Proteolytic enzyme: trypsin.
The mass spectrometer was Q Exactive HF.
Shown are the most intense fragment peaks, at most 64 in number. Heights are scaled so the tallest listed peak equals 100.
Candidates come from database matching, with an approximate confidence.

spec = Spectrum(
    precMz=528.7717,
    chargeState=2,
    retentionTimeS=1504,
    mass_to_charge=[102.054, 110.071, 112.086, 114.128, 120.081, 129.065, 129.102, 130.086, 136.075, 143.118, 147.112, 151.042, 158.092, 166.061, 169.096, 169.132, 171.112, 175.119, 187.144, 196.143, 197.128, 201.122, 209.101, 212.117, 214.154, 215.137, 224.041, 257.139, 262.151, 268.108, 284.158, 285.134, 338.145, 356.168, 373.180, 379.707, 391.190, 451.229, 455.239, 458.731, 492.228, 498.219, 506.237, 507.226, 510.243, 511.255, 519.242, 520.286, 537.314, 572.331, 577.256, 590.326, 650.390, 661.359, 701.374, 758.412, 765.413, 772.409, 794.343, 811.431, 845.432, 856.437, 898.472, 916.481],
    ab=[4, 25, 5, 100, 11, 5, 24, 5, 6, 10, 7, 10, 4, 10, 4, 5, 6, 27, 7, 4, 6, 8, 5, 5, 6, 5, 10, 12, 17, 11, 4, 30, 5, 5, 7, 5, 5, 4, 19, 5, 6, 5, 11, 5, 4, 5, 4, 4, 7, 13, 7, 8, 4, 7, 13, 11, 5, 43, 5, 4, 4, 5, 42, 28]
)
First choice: FHAEHLFR
Estimated confidence: very high
Elemental formula: C50H69N15O11
Share of listed intensity explained: 31%
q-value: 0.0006
Stretches of unproven order: H5-F7
Fragment assignments: 102.054 immonium E, 110.071 immonium H, 112.086 immonium R-NH3, 120.081 immonium F, 158.092 y(1)-NH3, 175.119 y(1), 257.139 a(2), 285.134 b(2), 338.145 internal HAE, 356.168 b(3), 451.229 internal AEHL, 455.239 y(7)++, 572.331 y(4), 701.374 y(5), 772.409 y(6)